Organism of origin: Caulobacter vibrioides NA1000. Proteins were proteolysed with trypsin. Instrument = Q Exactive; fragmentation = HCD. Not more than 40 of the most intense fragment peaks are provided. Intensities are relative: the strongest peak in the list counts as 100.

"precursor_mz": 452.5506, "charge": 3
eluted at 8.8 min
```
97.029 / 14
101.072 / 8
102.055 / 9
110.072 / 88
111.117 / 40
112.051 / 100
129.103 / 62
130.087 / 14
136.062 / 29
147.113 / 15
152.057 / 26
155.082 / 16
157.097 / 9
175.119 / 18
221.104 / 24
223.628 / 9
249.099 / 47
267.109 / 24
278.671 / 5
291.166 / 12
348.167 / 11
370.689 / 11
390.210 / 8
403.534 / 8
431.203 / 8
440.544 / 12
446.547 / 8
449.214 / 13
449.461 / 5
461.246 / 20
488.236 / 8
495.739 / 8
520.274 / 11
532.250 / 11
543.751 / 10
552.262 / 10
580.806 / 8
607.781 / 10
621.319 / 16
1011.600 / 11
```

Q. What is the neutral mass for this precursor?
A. 1354.630 Da; that is (m/z − 1.00728) times 3.

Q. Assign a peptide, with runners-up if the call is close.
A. EHVTMHTGTASGK [firm, 99%]

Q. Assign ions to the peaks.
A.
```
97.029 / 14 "n/a"
101.072 / 8 "n/a"
102.055 / 9 "a1"
110.072 / 88 "imm(H)"
111.117 / 40 "n/a"
112.051 / 100 "n/a"
129.103 / 62 "y1-H2O"
130.087 / 14 "y1-NH3"
136.062 / 29 "n/a"
147.113 / 15 "y1"
152.057 / 26 "n/a"
155.082 / 16 "n/a"
157.097 / 9 "n/a"
175.119 / 18 "n/a"
221.104 / 24 "n/a"
223.628 / 9 "n/a"
249.099 / 47 "b2-H2O"
267.109 / 24 "b2"
278.671 / 5 "n/a"
291.166 / 12 "y3"
348.167 / 11 "b3-H2O"
370.689 / 11 "y8-H2O++"
390.210 / 8 "n/a"
403.534 / 8 "n/a"
431.203 / 8 "n/a"
440.544 / 12 "n/a"
446.547 / 8 "precursor-H2O+++"
449.214 / 13 "b4-H2O"
449.461 / 5 "n/a"
461.246 / 20 "n/a"
488.236 / 8 "n/a"
495.739 / 8 "y10++"
520.274 / 11 "y6"
532.250 / 11 "n/a"
543.751 / 10 "n/a"
552.262 / 10 "n/a"
580.806 / 8 "n/a"
607.781 / 10 "n/a"
621.319 / 16 "y7"
1011.600 / 11 "n/a"
```